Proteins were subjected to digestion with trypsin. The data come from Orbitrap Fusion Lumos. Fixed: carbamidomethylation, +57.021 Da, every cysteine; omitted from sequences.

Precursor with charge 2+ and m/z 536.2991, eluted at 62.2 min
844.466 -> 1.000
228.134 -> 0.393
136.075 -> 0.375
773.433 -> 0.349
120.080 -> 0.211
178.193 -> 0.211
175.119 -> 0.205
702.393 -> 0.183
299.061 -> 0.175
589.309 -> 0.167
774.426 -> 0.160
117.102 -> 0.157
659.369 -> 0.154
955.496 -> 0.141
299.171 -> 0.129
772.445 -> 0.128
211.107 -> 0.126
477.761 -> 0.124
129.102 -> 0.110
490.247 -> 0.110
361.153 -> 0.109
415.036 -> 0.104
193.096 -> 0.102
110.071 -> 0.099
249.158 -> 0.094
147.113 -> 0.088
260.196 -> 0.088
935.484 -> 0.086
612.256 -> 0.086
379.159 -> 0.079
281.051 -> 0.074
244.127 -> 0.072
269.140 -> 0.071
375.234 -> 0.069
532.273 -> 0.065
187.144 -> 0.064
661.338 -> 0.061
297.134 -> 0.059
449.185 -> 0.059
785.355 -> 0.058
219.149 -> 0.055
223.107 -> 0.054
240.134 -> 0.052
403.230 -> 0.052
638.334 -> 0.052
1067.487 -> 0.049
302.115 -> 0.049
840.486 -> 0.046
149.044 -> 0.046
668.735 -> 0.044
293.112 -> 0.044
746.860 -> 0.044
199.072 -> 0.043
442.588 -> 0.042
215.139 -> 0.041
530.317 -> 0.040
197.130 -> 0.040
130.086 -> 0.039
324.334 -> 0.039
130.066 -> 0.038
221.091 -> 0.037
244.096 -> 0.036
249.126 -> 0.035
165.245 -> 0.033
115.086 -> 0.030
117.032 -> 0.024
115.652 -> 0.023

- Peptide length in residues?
  The peptide has 9 residues.

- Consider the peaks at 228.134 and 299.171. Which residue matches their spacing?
  The peaks are 71.037 apart, matching alanine (A) with residue mass 71.037.

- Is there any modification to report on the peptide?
  None.

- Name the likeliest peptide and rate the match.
  VQAALVWER - 99%

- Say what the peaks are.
  - 175.119: y1
- 589.309: y4
- 702.393: y5
- 773.433: y6
- 844.466: y7
- 228.134: b2
- 299.171: b3
- 955.496: y8-NH3
- 477.761: y8-H2O^2
- 211.107: b2-NH3

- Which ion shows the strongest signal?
  m/z 844.466: y7, the last 7 residues (AALVWER), charge 1+.

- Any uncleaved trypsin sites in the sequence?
  The peptide contains none.